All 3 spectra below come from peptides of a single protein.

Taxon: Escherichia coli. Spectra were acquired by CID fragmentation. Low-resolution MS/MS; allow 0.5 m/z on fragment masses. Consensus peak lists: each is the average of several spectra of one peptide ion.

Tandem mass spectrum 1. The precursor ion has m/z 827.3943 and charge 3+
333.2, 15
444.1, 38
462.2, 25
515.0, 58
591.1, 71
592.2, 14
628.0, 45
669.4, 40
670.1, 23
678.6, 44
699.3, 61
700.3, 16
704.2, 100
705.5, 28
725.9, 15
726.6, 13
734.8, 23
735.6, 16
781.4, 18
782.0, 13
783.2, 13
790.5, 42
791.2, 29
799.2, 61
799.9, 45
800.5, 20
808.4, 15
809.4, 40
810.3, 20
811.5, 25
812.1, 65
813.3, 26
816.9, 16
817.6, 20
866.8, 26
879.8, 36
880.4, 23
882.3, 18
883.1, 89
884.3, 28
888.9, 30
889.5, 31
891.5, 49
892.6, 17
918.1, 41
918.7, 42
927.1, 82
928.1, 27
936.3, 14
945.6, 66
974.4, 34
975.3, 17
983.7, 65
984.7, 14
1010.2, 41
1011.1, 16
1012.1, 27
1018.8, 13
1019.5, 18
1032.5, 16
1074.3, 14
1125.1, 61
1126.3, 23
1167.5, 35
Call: C(pyrocam)TQAALALAELC(cam)YNTLLEEGEK (almost certain)
Peak labels:
333.2 y3
462.2 y4
591.1 y5
704.2 y6
1032.5 y9
678.6 y11 2+
734.8 y12 2+
799.2 y13 2+
891.5 y15 2+
927.1 y16 2+
983.7 y17 2+
1018.8 y18 2+
444.1 b4
515.0 b5
628.0 b6
699.3 b7
812.1 b8
883.1 b9
782.0 b14 2+
888.9 b16 2+
945.6 b17 2+
1010.2 b18 2+
1074.3 b19 2+
1167.5 b21 2+
879.8 b16-H2O 2+
936.3 b17-H2O 2+
592.2 y5 iso1
700.3 b7 iso1

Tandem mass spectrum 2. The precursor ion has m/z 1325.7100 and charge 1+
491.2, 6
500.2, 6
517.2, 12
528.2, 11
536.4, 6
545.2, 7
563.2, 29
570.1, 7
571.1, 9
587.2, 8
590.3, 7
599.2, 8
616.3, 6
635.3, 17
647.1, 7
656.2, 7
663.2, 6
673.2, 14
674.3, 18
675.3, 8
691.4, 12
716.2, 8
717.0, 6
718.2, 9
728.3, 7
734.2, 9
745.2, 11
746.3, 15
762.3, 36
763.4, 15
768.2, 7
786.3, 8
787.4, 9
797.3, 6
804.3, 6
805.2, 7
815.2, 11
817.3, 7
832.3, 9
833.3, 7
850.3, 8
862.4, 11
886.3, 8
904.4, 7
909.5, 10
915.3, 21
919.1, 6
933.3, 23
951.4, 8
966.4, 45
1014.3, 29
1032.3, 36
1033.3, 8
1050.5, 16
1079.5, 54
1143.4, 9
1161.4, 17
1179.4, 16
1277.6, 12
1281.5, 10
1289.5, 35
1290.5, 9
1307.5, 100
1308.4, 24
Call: FVLGFAQSTVEK (almost certain)
Peak labels:
563.2 y5
762.3 y7
909.5 y8
966.4 y9
1079.5 y10
635.3 b6
850.3 b8
1050.5 b10
1179.4 b11
673.2 y6-H2O
674.3 y6-NH3
832.3 b8-H2O
1032.3 b10-H2O
1307.5 parent-H2O
675.3 y6-NH3 iso1
1033.3 b10-H2O iso1

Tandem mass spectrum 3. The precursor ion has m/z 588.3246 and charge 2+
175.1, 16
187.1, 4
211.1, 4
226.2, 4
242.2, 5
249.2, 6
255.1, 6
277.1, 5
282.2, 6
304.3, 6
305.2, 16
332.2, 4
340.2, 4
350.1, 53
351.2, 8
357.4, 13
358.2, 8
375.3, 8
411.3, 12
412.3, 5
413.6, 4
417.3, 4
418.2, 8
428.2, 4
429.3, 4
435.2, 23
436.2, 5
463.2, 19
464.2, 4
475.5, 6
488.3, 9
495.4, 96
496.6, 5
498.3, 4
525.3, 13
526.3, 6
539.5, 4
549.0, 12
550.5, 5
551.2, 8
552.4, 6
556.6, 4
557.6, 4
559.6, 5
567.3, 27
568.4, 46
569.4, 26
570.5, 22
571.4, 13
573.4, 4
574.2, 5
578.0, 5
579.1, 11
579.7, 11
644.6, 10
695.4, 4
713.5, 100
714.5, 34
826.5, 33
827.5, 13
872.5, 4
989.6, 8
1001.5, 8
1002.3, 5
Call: GEYLKPLAER (almost certain)
Peak labels:
175.1 y1
375.3 y3
488.3 y4
713.5 y6
357.4 y6 2+
826.5 y7
989.6 y8
495.4 y8 2+
187.1 b2
350.1 b3
463.2 b4
872.5 b8
1001.5 b9
567.3 y5-H2O
695.4 y6-H2O
332.2 b3-H2O
573.4 b5-H2O
574.2 b5-NH3
435.2 a4
351.2 b3 iso1
464.2 b4 iso1
714.5 y6 iso1
827.5 y7 iso1

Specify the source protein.
Glycerol dehydrogenase (gldA, P0A9S5).

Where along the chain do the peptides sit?
GEYLKPLAER (22-31), FVLGFAQSTVEK (39-50), CTQAALALAELCYNTLLEEGEK (195-216).

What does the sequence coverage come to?
44 of the 367 residues, or 12%.